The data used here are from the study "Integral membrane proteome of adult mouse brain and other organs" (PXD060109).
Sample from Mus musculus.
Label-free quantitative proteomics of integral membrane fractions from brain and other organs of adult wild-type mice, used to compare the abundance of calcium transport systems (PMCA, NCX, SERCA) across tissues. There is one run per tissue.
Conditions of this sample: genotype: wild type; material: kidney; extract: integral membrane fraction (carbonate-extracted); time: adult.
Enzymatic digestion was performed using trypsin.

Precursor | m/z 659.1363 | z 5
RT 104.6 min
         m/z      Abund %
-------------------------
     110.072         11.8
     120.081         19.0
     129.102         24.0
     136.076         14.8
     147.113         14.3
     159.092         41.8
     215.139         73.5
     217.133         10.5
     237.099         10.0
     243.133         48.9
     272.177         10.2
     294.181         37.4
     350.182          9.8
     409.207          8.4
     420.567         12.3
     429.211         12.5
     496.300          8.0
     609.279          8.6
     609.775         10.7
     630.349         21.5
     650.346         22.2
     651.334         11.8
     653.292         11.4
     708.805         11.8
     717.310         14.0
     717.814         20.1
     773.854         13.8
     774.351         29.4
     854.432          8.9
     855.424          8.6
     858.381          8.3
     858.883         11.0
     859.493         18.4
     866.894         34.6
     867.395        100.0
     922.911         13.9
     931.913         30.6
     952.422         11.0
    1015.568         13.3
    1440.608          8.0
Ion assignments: 110.072 [Imm-H]; 120.081 [Imm-F]; 136.076 [Imm-Y]; 420.567 [y11^3]; 496.300 [y4]; 630.349 [y11^2]; 1015.568 [y9]
Leading candidate: ANKFTDTNPQVYHQSSLTPFGVTVYHALR [60%]
Further peaks fit a co-eluting peptide: IEWLESHQDADIEDFK, charge 3, m/z 658.97; its peaks: 147.113 [y1]; 243.133 [b2]; 294.181 [y2]; 409.207 [y3]; 429.211 [b3]; 651.334 [y5]; 952.422 [y8]